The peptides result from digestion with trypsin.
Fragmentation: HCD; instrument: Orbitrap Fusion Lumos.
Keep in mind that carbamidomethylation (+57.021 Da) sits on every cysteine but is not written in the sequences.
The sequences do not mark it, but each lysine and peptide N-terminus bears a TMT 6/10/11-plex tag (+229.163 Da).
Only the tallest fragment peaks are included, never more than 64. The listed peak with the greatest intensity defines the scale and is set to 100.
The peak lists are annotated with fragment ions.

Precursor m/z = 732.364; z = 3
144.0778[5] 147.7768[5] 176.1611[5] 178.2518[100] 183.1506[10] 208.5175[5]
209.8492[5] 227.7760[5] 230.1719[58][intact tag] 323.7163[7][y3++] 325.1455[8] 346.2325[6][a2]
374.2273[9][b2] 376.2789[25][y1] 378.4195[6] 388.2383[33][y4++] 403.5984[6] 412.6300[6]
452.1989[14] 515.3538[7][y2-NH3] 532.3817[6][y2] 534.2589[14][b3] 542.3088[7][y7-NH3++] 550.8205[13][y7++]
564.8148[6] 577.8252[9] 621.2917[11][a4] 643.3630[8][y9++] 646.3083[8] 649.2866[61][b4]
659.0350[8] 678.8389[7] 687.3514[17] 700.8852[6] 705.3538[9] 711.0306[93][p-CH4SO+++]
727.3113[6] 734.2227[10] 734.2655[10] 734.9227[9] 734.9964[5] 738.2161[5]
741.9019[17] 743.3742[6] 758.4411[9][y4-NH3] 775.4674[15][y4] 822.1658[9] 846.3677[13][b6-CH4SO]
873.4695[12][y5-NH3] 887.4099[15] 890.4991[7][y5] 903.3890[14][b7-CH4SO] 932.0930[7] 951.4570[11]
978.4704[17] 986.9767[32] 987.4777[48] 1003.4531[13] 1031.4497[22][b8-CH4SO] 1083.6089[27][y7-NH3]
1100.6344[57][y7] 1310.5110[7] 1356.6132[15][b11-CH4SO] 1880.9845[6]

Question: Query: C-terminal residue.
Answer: The residue is lysine (K).

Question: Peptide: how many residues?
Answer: Residues: 15.

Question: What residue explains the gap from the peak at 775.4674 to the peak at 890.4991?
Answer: The match is aspartate (D): gap 115.0317, residue mass 115.0269.

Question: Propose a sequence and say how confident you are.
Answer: {"GSCDM[Oxidation]NGQPLDENRK": 0.99}

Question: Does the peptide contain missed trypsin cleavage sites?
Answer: 1, on the C-terminal side of R14.

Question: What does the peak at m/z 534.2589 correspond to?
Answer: What appears at m/z 534.2589 is b3, namely the first 3 residues (GSC), charge 1+.

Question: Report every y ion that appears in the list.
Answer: y1, y2, y3, y4, y5, y7 and y9.

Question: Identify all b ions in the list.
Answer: b2, b3 and b4.